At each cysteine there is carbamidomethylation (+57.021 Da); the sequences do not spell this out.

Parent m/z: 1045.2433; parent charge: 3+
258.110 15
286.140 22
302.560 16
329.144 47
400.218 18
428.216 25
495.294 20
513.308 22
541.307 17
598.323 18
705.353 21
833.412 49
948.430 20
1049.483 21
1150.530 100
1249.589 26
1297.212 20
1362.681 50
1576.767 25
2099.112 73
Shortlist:
  AAGEVLGPLAGVPLAIKDVLVTTDQPTTSGSR (0.90)
Modifications: none
Calculated monoisotopic mass: 3132.7030 Da
Explained intensity: 91%
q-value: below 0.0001
Measured neutral mass: 3132.708 Da
Order not shown by the fragments: A1-E4, P8-V12, P13-K17, D18-V19, P26-R32
Explained peaks: 1150.530 [y11], 2099.112 [y20], 1362.681 [y13], 833.412 [y8], 329.144 [b4], 1249.589 [y12], 1576.767 [y15], 428.216 [b5], 286.140 [int. GEV], 1049.483 [y10], 705.353 [y7], 1297.212 [y26^2+], 948.430 [y9], 400.218 [a5], 598.323 [b7], 541.307 [b6], 258.110 [int. AGE]

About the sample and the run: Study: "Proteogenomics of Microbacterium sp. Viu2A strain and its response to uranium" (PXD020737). The origin of the sample is Microbacterium sp. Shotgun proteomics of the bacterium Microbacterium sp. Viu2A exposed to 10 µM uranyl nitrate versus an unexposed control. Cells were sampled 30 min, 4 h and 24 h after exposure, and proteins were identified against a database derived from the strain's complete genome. Digestion: trypsin. The measurements were made on Q Exactive HF.